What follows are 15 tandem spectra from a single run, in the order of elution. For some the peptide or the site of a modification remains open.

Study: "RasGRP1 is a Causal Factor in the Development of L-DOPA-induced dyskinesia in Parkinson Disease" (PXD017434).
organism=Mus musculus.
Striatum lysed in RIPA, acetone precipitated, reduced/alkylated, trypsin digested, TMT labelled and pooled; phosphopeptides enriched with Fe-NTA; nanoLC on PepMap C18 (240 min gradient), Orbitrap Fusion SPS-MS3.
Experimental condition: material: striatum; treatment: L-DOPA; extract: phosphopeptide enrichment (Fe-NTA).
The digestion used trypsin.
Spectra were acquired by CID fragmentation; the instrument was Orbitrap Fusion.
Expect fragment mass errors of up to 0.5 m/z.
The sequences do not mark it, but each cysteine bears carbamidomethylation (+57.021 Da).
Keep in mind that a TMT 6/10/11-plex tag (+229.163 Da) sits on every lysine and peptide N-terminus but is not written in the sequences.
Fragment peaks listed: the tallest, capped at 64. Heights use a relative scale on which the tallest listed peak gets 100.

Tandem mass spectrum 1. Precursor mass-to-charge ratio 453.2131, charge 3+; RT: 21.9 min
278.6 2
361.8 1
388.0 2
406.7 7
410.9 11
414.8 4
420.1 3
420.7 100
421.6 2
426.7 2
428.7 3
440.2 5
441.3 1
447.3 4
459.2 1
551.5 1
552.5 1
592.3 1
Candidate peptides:
#1 RTS(ph)PS(ph)PPAR - 75%
#2 RT(ph)SPS(ph)PPAR - 10%
Fragment annotation (top candidate): 440.2 y4+; 278.6 b3-H3PO4++; 410.9 b5-H3PO4++; 420.7 p-H3PO4+++; 447.3 p-H2O+++; 441.3 y4+ 13C

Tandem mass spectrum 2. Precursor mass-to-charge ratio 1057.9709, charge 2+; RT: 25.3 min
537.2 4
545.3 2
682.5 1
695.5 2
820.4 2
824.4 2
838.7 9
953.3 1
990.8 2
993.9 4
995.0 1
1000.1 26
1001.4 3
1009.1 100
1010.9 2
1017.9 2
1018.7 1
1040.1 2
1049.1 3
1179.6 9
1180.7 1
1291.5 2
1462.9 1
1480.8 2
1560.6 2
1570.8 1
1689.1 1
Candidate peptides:
#1 VSEHSS(ph)PEEEASPHQR - 80%
#2 VSEHS(ph)SPEEEASPHQR - 15%
Fragment annotation (top candidate): 537.2 y4+; 824.4 y7+; 1179.6 y10+; 545.3 b3+; 1291.5 b9+; 1480.8 b12-H3PO4+; 1560.6 b12-H2O+; 838.7 b13++ or b6-H3PO4+; 1009.1 p-H3PO4++; 1049.1 p-H2O++; 1180.7 y10+ 13C

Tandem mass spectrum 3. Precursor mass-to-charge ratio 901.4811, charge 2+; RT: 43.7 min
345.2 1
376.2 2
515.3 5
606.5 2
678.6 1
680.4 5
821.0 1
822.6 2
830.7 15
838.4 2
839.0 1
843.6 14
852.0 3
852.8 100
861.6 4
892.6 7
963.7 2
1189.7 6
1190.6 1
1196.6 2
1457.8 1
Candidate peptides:
#1 DTS(ph)PEKTEK - 95%
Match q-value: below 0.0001
Fragment annotation: 376.2 y1+; 1189.7 y6+; 345.2 b1+; 1196.6 b6+; 680.4 y8-H3PO4++; 515.3 b3-H3PO4+; 852.8 p-H3PO4++; 892.6 p-H2O++; 1190.6 y6+ 13C

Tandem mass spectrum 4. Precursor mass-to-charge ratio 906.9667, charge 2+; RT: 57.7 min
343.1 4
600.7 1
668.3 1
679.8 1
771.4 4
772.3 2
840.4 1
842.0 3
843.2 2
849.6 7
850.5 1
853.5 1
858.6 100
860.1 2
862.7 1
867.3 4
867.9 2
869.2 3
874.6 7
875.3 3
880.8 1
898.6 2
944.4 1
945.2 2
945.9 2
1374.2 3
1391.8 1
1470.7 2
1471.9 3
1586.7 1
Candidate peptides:
#1 KS(ph)DAGISSADAPR - 80%
#2 KSDAGISS(ph)ADAPR - 5%
#3 KSDAGIS(ph)SADAPR - 5%
Fragment annotation (top candidate): 343.1 y3+; 869.2 b3+; 1470.7 b10+; 771.4 b3-H3PO4+; 772.3 b3-H3PO4+ 13C

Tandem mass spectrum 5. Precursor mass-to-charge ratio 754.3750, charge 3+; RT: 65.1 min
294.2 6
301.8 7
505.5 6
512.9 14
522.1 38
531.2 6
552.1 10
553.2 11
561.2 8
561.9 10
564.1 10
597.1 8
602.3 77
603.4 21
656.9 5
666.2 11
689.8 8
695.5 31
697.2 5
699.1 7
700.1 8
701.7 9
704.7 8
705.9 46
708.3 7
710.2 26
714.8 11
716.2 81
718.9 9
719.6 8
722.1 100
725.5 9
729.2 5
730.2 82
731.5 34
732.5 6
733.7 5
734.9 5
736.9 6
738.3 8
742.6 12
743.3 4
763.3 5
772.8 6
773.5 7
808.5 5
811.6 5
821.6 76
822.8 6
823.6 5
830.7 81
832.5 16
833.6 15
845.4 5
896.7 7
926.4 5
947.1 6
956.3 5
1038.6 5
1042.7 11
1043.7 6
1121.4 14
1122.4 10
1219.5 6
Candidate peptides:
#1 HTEPNETT(ph)PLTEPEK - 80%
#2 HTEPNET(ph)TPLTEPEK - 15%
Fragment annotation (top candidate): 505.5 y2+; 602.3 y3+; 301.8 y3++; 731.5 y4+; 832.5 y5+; 1042.7 y7+; 522.1 y7++; 597.1 b3+; 808.5 b5+; 1038.6 b7+; 1219.5 b8+; 830.7 b12++; 512.9 y7-H2O++; 561.2 b8-H3PO4++; 821.6 b12-H2O++; 722.1 p-H3PO4+++; 603.4 y3+ 13C; 732.5 y4+ 13C; 1043.7 y7+ 13C

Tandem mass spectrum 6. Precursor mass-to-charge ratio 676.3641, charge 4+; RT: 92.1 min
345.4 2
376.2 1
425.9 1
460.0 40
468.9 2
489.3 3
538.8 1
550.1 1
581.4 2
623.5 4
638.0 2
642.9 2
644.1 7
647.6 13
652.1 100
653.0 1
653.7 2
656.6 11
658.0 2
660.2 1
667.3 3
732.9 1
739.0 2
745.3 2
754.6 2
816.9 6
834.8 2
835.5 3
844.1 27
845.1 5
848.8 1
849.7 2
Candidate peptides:
#1 DKFS(ph)PTQDRPESSTVLK - 60%
#2 DKFSPTQDRPESS(ph)TVLK - 10%
#3 DKFSPTQDRPES(ph)STVLK - 10%
#4 DKFSPT(ph)QDRPESSTVLK - 10%
Fragment annotation (top candidate): 489.3 y2+; 844.1 y13++; 460.0 b4-H3PO4++; 652.1 p-H3PO4++++

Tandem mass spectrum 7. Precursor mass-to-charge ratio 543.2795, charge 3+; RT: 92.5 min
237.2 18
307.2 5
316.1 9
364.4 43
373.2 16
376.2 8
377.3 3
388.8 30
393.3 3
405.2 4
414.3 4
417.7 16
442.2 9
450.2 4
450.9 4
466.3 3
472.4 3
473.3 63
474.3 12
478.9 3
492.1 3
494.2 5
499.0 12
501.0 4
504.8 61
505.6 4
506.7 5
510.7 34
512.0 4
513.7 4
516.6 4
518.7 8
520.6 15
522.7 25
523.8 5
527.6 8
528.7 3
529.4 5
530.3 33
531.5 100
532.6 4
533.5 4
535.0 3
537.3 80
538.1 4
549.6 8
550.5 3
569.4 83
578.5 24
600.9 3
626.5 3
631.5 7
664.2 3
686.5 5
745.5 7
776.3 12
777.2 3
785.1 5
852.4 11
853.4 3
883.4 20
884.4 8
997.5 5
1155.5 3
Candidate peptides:
#1 SNS(ph)WVNTGPK - 85%
#2 S(ph)NSWVNTGPK - 10%
Fragment annotation (top candidate): 376.2 y1+; 473.3 y2+; 237.2 y2++; 530.3 y3+; 631.5 y4+; 316.1 y4++; 745.5 y5+; 373.2 y5++; 883.4 b5+; 442.2 b5++; 997.5 b6+; 499.0 b6++; 549.6 b7++; 1155.5 b8+; 578.5 b8++; 364.4 y5-H2O++; 686.5 b4-H3PO4+; 393.3 b5-H3PO4++; 450.2 b6-H3PO4++; 501.0 b7-H3PO4++; 529.4 b8-H3PO4++; 569.4 b8-H2O++; 510.7 p-H3PO4+++; 537.3 p-H2O+++; 377.3 y1+ 13C; 474.3 y2+ 13C; 884.4 b5+ 13C

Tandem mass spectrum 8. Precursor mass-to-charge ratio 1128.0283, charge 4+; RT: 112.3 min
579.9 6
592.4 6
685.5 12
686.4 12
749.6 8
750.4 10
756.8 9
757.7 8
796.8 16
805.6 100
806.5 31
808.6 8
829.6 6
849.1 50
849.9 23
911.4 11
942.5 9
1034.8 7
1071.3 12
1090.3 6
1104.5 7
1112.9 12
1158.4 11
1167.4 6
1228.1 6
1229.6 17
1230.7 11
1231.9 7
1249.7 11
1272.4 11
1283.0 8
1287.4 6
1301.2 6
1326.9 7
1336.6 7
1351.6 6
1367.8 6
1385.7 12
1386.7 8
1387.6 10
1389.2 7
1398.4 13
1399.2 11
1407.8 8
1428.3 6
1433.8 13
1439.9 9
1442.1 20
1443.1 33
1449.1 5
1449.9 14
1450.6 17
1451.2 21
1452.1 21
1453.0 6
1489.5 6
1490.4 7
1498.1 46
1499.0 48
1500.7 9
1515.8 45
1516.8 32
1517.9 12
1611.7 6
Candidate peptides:
#1 NIQQDNSEAGTQPQVQTDGQQTSQSPPS(ph)PELTSEESK - 35%
#2 NIQQDNSEAGTQPQVQTDGQQTSQSPPSPELT(ph)SEESK - 25%
#3 NIQQDNSEAGTQPQVQTDGQQTSQSPPSPELTS(ph)EESK - 15%
#4 NIQQDNSEAGTQPQVQTDGQQTSQSPPSPELTSEES(ph)K - 10%
Fragment annotation (top candidate): 592.4 y3+; 808.6 y5+; 805.6 y12++; 849.1 y13++; 1071.3 y17++; 1498.1 y25++; 942.5 b6+; 1158.4 b8+; 1229.6 b9+; 1387.6 b11+; 1515.8 b12+; 1450.6 b25++; 1499.0 b26++; 1398.4 b24-H2O++; 1490.4 b26-H2O++; 685.5 a4+ or b11-H2O++; 756.8 y11++ or y12-H3PO4++; 1230.7 b9+ 13C; 1516.8 b12+ 13C

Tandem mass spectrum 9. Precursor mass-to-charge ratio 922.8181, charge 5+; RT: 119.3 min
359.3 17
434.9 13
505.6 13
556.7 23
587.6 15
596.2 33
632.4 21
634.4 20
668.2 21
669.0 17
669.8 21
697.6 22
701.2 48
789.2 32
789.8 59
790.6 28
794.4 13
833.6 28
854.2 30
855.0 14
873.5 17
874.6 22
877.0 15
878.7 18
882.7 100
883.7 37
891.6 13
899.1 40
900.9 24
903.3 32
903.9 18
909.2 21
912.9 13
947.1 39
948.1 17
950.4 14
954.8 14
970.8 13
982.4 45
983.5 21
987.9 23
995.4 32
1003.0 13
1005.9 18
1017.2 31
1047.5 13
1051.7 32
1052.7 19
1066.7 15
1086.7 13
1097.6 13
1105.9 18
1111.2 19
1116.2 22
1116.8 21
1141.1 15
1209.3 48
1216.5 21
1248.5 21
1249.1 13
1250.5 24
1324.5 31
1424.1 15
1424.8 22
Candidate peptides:
#1 EGS(ph)SEKDEGEQEEEEGETEAEGEGEEAEAKEEK - 50%
#2 EGSS(ph)EKDEGEQEEEEGETEAEGEGEEAEAKEEK - 45%
Fragment annotation (top candidate): 634.4 y3+; 854.2 y11++; 882.7 y12++; 947.1 y13++; 1097.6 y16++; 359.3 b1+; 1051.7 b14++; 1116.2 b15++; 1209.3 b17++; 1324.5 b19++; 1424.1 b21++; 873.5 b12-H3PO4++; 701.2 b8++ or b5-H3PO4+; 903.3 p-H3PO4^5

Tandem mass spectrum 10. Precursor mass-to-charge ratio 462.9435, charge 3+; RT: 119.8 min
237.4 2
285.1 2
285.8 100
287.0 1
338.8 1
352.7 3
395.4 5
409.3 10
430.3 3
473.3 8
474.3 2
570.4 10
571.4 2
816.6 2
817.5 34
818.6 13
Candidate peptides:
#1 LS(ph)PPLPPK - 90%
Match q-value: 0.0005
Fragment annotation: 473.3 y2+; 570.4 y3+; 285.8 y3++; 352.7 b4++; 817.5 b5+; 409.3 b5++; 816.6 b6-H3PO4+; 474.3 y2+ 13C; 571.4 y3+ 13C; 818.6 b5+ 13C

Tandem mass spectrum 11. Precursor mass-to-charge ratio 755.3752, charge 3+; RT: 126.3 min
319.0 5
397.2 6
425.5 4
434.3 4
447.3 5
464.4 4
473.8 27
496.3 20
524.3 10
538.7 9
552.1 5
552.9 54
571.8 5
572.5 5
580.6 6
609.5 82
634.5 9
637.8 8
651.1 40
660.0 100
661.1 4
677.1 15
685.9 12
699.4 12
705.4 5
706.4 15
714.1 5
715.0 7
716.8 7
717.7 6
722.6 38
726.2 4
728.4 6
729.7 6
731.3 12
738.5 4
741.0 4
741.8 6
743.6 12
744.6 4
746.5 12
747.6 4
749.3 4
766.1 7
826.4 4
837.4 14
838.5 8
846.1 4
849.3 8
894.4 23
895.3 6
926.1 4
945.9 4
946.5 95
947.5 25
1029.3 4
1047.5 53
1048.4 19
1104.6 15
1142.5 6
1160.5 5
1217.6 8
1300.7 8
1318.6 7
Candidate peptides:
#1 S(ph)PSGGAAGPLLTPSQSLDGSR - 80%
#2 SPS(ph)GGAAGPLLTPSQSLDGSR - 20%
Fragment annotation (top candidate): 434.3 y4+; 634.5 y6+; 849.3 y8+; 946.5 y9+; 473.8 y9++; 1047.5 y10+; 524.3 y10++; 1160.5 y11+; 685.9 y13++; 397.2 b1+; 837.4 b7+; 894.4 b8+; 496.3 b9++; 1104.6 b10+; 552.9 b10++; 1217.6 b11+; 609.5 b11++; 1318.6 b12+; 660.0 b12++; 1300.7 b12-H2O+; 651.1 b12-H2O++; 699.4 b13-H2O++; 677.1 y13-H2O++ or b5-H2O+; 722.6 p-H3PO4+++; 838.5 b7+ 13C; 895.3 b8+ 13C; 947.5 y9+ 13C; 1048.4 y10+ 13C

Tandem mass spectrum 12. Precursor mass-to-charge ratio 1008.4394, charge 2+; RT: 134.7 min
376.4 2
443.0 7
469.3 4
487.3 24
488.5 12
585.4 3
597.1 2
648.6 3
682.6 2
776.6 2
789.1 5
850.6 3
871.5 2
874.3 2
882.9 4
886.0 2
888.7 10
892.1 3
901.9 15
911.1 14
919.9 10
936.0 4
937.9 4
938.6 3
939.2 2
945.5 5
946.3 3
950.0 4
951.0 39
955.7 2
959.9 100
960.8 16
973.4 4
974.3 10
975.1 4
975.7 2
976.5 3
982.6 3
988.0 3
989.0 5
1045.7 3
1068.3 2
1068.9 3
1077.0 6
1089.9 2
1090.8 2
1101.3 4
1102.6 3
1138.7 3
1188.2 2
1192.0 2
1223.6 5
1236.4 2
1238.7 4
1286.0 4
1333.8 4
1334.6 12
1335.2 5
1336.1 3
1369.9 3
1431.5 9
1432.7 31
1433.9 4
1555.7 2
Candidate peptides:
#1 STS(ph)PPPS(ph)PEVWAESR - 55%
#2 S(ph)TSPPPS(ph)PEVWAESR - 20%
#3 STS(ph)PPPSPEVWAES(ph)R - 5%
#4 ST(ph)SPPPS(ph)PEVWAESR - 5%
Fragment annotation (top candidate): 973.4 y8+; 1334.6 y11+; 1431.5 y12+; 1236.4 y11-H3PO4+; 1333.8 y12-H3PO4+; 945.5 b7-H3PO4+; 487.3 b3-H3PO4+ or y8++; 959.9 p-H3PO4++

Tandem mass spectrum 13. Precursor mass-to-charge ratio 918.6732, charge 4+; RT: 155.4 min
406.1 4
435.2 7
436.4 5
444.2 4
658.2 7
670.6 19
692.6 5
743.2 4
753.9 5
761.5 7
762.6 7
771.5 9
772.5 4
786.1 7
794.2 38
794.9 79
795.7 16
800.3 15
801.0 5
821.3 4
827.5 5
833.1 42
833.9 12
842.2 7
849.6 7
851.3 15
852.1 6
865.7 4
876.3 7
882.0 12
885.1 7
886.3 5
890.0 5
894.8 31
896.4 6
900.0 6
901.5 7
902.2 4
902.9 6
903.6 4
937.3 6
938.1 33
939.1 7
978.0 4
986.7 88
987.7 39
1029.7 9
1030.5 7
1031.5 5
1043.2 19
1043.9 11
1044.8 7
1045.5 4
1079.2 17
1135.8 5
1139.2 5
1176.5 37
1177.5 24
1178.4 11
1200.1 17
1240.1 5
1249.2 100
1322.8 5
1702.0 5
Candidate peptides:
#1 VDIITEEM(ox)PENALPS(ph)DEDDKDPNDPYR - 95%
Fragment annotation: 435.2 y3+; 761.5 y6+; 876.3 y7+; 938.1 y13++; 986.7 y14++; 658.2 y14+++; 1043.2 y15++; 1135.8 y17++; 1200.1 y18++; 833.1 y19+++; 882.0 y20+++; 444.2 b2+; 670.6 b4+; 771.5 b5+; 1029.7 b7+; 1176.5 b8+; 851.3 b13++; 800.3 y19-H3PO4+++ or y18+++; 772.5 b5+ 13C; 1030.5 b7+ 13C; 1177.5 b8+ 13C

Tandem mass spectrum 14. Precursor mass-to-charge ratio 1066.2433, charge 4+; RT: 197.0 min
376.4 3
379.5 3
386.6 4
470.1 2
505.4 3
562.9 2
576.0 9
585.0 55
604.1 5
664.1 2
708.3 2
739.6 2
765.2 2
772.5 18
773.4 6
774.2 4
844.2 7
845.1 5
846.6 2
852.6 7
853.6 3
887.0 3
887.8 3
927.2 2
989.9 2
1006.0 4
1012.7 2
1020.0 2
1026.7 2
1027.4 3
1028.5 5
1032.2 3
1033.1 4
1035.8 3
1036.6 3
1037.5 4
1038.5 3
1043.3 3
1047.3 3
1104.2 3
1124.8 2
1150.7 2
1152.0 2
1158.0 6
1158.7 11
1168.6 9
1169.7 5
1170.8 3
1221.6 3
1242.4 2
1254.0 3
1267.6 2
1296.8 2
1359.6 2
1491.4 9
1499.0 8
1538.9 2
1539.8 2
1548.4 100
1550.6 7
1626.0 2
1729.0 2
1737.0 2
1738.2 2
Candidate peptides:
#1 GHDLSPLAS(ph)DILTNTSGSMDEGDDY(ph)LPPTTPAVEK - 5%
#2 GHDLS(ph)PLASDILTNTSGSMDEGDDY(ph)LPPTTPAVEK - 5%
#3 GHDLS(ph)PLASDILTNTSGSMDEGDDYLPPTT(ph)PAVEK - 5%
#4 GHDLS(ph)PLASDILTNTSGS(ph)MDEGDDYLPPTTPAVEK - 5%
Fragment annotation (top candidate): 376.4 y1+; 505.4 y2+; 772.5 y5+; 1168.6 y9+; 585.0 y9++; 1028.5 y16++; 708.3 b11++; 1104.2 b19++; 1491.4 b25++; 1150.7 y9-H2O+; 576.0 y9-H2O++; 989.9 b18-H3PO4++; 773.4 y5+ 13C; 1169.7 y9+ 13C

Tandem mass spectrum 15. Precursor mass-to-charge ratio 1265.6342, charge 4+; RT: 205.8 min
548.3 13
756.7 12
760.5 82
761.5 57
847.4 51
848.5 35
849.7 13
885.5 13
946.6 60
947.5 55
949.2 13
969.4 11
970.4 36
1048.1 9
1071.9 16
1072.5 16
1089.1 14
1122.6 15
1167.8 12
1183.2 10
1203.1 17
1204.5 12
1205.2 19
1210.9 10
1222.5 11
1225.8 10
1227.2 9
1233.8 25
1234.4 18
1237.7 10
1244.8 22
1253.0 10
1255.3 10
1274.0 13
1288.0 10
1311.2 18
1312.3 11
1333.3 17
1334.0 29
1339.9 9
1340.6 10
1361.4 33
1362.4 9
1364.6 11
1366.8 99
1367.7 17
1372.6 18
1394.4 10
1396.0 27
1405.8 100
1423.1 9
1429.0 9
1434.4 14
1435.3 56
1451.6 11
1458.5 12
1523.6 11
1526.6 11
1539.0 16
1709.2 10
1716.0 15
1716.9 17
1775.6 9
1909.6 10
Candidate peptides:
#1 TQEPAEPQKDELLGFTDQSFS(ph)PEDAESLSVLSVVSPDTAK - 50%
#2 TQEPAEPQKDELLGFTDQS(ph)FSPEDAESLSVLSVVSPDTAK - 10%
#3 TQEPAEPQKDELLGFTDQSFSPEDAES(ph)LSVLSVVSPDTAK - 10%
#4 TQEPAEPQKDELLGFTDQSFSPEDAESLS(ph)VLSVVSPDTAK - 5%
Fragment annotation (top candidate): 548.3 y3+; 760.5 y5+; 847.4 y6+; 946.6 y7+; 1288.0 y22++; 885.5 b6+; 1071.9 b15++; 1709.2 b27-H3PO4++; 1435.3 b21-H2O++ or y35+++; 848.5 y6+ 13C